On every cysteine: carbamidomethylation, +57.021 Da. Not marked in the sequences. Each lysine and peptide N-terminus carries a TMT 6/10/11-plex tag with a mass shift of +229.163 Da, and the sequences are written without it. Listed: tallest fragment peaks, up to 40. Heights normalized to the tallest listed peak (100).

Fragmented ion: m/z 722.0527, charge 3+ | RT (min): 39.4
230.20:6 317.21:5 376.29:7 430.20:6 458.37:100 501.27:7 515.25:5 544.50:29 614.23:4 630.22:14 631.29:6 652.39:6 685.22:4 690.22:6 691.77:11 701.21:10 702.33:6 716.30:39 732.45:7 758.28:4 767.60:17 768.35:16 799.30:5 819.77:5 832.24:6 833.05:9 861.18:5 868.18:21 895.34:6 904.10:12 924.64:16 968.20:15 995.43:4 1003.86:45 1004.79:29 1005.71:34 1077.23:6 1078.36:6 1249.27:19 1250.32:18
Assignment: SLAEACSEGDVNAVRK
Reliability: almost certain, 99%
Next best: none
Modified residues: only the fixed ones
Calculated mass: 2163.1360 Da
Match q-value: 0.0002
Protein match: Ankyrin repeat domain-containing protein 17 (Ankrd17, Q99NH0)
Position in protein: 233-248
Taxon: Mus musculus
Observed mass: 2163.136 Da
Assignments:
230.20 6 n/a
317.21 5 b1
376.29 7 y1
430.20 6 b2
458.37 100 y6(2+)
501.27 7 b3
515.25 5 y2-NH3
544.50 29 y8(2+)
614.23 4 y3-NH3
630.22 14 b4
631.29 6 n/a
652.39 6 y10(2+)
685.22 4 y4-NH3
690.22 6 n/a
691.77 11 n/a
701.21 10 b5
702.33 6 n/a
716.30 39 precursor-H2O(3+)
732.45 7 y11(2+)
758.28 4 b13-H2O(2+)
767.60 17 b13(2+) or y12(2+)
768.35 16 n/a
799.30 5 y5-NH3
819.77 5 n/a
832.24 6 y13(2+)
833.05 9 n/a
861.18 5 b6
868.18 21 y14(2+)
895.34 6 n/a
904.10 12 n/a
924.64 16 y15(2+)
968.20 15 n/a
995.43 4 n/a
1003.86 45 n/a
1004.79 29 n/a
1005.71 34 n/a
1077.23 6 b8
1078.36 6 n/a
1249.27 19 b10
1250.32 18 b10 iso1

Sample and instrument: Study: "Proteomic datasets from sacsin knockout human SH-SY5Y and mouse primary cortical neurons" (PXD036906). Sampled organism(s): Mus musculus. The peptides result from digestion with trypsin. Fragmentation used: CID. Expect fragment mass errors of up to 0.5 m/z.